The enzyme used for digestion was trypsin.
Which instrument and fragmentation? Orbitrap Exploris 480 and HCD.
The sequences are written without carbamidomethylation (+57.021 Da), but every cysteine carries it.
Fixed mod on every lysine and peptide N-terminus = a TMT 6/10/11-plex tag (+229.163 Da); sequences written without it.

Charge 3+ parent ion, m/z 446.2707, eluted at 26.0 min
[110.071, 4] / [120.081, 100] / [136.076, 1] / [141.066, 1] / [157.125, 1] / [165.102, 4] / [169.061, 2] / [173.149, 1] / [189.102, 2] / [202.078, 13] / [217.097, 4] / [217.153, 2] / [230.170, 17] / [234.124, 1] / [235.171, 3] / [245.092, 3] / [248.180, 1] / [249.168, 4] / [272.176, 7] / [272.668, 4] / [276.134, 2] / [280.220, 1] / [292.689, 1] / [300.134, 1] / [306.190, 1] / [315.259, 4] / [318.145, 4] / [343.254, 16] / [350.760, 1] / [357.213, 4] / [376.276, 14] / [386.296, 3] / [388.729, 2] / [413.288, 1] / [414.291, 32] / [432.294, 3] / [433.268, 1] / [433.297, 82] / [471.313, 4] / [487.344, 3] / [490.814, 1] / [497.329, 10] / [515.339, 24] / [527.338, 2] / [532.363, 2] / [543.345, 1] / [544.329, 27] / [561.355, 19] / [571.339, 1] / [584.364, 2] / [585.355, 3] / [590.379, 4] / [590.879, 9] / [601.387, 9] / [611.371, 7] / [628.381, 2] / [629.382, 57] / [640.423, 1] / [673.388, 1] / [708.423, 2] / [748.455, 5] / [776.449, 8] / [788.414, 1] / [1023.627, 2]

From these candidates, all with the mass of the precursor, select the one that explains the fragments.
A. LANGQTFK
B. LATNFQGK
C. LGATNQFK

The answer is B, LATNFQGK.

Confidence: 0.99
Ions assigned: 120.081 = Imm-F, 217.153 = y_2++, 230.170 = cleaved tag, 272.668 = y_3-NH3++, 276.134 = internal-FQ, 315.259 = a_1, 343.254 = b_1, 376.276 = y_1, 386.296 = a_2, 414.291 = b_2, 433.297 = y_2, 487.344 = a_3, 497.329 = b_3-H2O, 515.339 = b_3, 543.345 = y_3-H2O, 544.329 = y_3-NH3, 561.355 = y_3, 601.387 = a_4, 611.371 = b_4-H2O, 629.382 = b_4, 708.423 = y_4, 748.455 = a_5, 776.449 = b_5